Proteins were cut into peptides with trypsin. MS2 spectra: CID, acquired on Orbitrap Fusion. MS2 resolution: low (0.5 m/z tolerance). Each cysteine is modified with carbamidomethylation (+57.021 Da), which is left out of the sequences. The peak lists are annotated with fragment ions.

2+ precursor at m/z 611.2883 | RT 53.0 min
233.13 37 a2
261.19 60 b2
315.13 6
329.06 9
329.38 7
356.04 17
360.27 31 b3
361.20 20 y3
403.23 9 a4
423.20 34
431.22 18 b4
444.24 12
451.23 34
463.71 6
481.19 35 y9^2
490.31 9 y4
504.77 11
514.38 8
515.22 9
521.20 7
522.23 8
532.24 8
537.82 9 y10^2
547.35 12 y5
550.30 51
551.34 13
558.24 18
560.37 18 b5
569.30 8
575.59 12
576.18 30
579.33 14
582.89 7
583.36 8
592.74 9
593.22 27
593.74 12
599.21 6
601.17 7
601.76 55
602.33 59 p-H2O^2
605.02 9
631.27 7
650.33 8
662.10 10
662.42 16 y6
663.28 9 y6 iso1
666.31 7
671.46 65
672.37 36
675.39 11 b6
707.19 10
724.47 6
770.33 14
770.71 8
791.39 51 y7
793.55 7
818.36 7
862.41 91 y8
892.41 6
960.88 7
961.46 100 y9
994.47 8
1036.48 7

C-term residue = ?
Residue: arginine (R).

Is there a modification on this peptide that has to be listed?
No modifications to list.

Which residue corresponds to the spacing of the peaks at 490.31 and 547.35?
The interval measures 57.04 and matches glycine (G), residue mass 57.02.

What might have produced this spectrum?
FLVAEDGEGER
Conf.: 99%
Runners-up: n/a

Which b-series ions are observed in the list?
b2, b3, b4, b5 and b6.

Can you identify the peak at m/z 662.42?
The ion at m/z 662.42 is y6, corresponding to the last 6 residues (DGEGER), charge 1+.